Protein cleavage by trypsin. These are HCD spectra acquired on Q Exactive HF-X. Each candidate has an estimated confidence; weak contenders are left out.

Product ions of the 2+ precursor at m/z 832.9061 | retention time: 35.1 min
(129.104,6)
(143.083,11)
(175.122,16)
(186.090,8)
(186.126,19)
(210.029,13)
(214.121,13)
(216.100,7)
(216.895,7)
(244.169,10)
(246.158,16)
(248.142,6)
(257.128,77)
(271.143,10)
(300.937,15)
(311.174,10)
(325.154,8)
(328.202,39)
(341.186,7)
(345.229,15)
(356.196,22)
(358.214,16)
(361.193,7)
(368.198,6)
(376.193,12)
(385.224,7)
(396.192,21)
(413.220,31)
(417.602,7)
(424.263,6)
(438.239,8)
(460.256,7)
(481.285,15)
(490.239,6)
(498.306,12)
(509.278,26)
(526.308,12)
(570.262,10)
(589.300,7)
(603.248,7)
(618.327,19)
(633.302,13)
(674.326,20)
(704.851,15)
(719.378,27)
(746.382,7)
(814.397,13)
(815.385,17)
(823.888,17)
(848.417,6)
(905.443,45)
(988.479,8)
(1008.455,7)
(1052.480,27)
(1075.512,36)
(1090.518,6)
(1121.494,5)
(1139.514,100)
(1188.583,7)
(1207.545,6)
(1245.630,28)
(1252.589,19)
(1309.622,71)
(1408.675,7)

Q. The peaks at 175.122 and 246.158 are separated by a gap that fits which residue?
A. The separation is 71.036, consistent with alanine (A) at residue mass 71.037.

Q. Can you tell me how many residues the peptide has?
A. Length: 17 residues.

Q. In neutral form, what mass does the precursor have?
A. 1663.798 Da, calculated as (m/z − 1.00728) × 2.

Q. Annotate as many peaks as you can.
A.
mz,ion
1139.514,y11
257.128,b3
1309.622,y13
905.443,y9
328.202,y3-NH3
1075.512,y11-CH4SO
413.220,b5
1245.630,y13-CH4SO
1052.480,y10
719.378,y7
509.278,b6-NH3
356.196,b4
396.192,b5-NH3
186.126,int(NV-CO)
618.327,y6
1252.589,y12
175.122,y1
246.158,y2
345.229,y3
704.851,y14 2+
214.121,int(NV)
498.306,a6
526.308,b6
143.083,b2
271.143,int(NVG)
570.262,y11 2+
988.479,y10-CH4SO
186.090,int(AN)
1408.675,y14
460.256,y4
385.224,a5
848.417,y8
1121.494,y11-H2O

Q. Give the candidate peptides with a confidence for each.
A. AANVGISM[Oxidation]GETGTDVAR
Chance of being right: 0.99
Alternatives: n/a